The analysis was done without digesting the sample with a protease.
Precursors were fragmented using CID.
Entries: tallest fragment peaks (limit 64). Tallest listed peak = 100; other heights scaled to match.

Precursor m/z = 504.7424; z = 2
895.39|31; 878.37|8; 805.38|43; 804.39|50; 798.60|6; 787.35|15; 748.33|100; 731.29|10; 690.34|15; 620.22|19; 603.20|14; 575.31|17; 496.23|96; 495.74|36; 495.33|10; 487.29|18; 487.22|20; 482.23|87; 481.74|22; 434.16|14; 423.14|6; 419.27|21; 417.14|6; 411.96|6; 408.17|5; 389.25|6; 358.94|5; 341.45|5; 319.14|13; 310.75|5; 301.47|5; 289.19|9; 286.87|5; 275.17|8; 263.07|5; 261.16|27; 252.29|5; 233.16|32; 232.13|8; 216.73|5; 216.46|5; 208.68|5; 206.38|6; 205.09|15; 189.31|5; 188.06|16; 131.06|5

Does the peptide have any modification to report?
No reportable modification.

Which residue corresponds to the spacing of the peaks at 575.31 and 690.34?
The spacing comes out at 115.03. That corresponds to aspartate (D), residue mass 115.03.

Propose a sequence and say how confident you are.
  IFKGEDNW [secure, 99%]

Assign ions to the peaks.
y6 (748.33); p-17^2 (496.23); b7 (804.39); p-18^2 (495.74); a2 (233.16); y7 (895.39); b2 (261.16); y5 (620.22); b5 (575.31); y1 (205.09); b7-17 (787.35); b6 (690.34); y3 (434.16); y5-17 (603.20); y2 (319.14); y6-17 (731.29); y7-17 (878.37); b3 (389.25); y3-17 (417.14)

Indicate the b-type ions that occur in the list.
b2, b3, b5, b6 and b7.